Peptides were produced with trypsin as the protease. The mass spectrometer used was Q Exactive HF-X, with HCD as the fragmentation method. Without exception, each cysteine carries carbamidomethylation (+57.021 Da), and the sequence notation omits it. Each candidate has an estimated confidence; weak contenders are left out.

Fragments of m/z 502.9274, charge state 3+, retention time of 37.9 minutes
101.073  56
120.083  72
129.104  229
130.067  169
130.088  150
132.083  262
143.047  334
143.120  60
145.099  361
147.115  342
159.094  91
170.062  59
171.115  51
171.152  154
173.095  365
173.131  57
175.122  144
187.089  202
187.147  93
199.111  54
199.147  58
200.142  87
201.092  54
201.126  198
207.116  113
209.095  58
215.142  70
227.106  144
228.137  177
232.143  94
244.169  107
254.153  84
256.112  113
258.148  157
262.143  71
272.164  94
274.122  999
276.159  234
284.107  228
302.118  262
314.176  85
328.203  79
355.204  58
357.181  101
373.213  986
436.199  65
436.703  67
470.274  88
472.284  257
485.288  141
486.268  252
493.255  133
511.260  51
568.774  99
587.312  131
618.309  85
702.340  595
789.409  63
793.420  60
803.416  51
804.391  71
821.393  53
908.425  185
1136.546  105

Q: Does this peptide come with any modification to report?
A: The answer is no.

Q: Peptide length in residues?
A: Residue count: 14.

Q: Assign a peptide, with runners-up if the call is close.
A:
1. TAVVDISNDAMKDK: 99%

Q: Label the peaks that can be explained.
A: 147.115 (y1), 262.143 (y2), 821.393 (y7), 908.425 (y8), 511.260 (y9++), 1136.546 (y10), 568.774 (y10++), 618.309 (y11++), 173.095 (b2), 272.164 (b3), 486.268 (b5), 129.104 (y1-H2O), 130.088 (y1-NH3), 373.213 (y3-NH3), 254.153 (b3-H2O), 145.099 (a2), 244.169 (a3), 314.176 (internal-VVD)

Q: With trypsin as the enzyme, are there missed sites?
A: Cleavage did not occur after K12; the total is 1.